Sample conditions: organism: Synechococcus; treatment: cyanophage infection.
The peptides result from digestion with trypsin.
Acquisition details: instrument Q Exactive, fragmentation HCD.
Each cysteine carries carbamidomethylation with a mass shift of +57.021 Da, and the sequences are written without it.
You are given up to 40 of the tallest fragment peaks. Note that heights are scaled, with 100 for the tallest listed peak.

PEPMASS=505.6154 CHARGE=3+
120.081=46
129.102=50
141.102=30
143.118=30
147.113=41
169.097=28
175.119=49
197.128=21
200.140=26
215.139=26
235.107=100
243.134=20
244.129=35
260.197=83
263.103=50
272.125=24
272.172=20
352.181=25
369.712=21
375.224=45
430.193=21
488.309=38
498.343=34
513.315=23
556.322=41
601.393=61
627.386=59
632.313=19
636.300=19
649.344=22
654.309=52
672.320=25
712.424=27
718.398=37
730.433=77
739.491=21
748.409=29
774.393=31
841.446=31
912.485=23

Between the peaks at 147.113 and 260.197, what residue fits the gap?
Difference 113.084, in line with leucine or isoleucine (L/I) (residue mass 113.084).

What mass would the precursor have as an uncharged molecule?
That works out to 1513.824 Da: (m/z − 1.00728) × 3.

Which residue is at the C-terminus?
Lysine, K.

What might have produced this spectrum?
Q(+0.98)IKDEGIELIDLK
How sure: good, 95%

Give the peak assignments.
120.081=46 [?]
129.102=50 [y1-18]
141.102=30 [?]
143.118=30 [?]
147.113=41 [y1]
169.097=28 [?]
175.119=49 [?]
197.128=21 [?]
200.140=26 [?]
215.139=26 [a2]
235.107=100 [?]
243.134=20 [b2]
244.129=35 [?]
260.197=83 [y2]
263.103=50 [?]
272.125=24 [?]
272.172=20 [?]
352.181=25 [?]
369.712=21 [?]
375.224=45 [y3]
430.193=21 [int KDEG]
488.309=38 [y4]
498.343=34 [?]
513.315=23 [?]
556.322=41 [?]
601.393=61 [y5]
627.386=59 [?]
632.313=19 [?]
636.300=19 [?]
649.344=22 [?]
654.309=52 [b6-18]
672.320=25 [b6]
712.424=27 [y6-18]
718.398=37 [?]
730.433=77 [y6]
739.491=21 [?]
748.409=29 [?]
774.393=31 [?]
841.446=31 [?]
912.485=23 [?]